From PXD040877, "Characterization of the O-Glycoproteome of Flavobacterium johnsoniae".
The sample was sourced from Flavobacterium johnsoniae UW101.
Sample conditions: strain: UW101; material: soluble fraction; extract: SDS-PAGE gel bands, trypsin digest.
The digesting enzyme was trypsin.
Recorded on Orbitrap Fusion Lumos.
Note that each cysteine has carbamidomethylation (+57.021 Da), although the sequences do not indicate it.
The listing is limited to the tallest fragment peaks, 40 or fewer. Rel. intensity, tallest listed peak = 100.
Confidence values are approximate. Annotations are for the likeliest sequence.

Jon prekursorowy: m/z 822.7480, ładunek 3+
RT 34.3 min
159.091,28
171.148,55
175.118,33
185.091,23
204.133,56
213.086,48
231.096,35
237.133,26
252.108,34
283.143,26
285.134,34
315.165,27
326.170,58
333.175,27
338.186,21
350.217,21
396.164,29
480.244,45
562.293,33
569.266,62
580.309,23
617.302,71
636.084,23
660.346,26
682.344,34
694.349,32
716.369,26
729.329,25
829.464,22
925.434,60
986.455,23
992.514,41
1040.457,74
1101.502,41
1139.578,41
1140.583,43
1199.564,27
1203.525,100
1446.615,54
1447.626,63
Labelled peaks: y(2)+ (204.133), y(3)+ (333.175), y(4)+ (480.244), y(5)+ (617.302), y(6)+ (716.369), y(8)+ (992.514), y(9)+ (1139.578), b(2)+ (231.096), b(5)+ (580.309), b(6)+ (694.349), b(8)+ (986.455), b(10)+ (1199.564), y(3)-H2O+ (315.165), b(2)-H2O+ (213.086), b(3)-H2O+ (326.170), b(5)-H2O+ (562.293), int. VH (237.133), int. HN (252.108), int. HF (285.134), int. LVH (350.217), y(9)+ isotope (1140.583)
First choice: ETLVHNYENVKFYLVHFEGK - near certain
PTMs: none | Theoretical neutral mass: 2465.2379 Da | Mass error: -6.4 ppm | Intensity explained: 49% | Protein: GCN5-related N-acetyltransferase (Fjoh_4304, A5FBV7) | Residues: 145-164 | Organism: Flavobacterium johnsoniae | Residues whose order the peaks leave open: E1-T2, L3-H5, Y7-E8, N9-V10, Y13-L14, G19-K20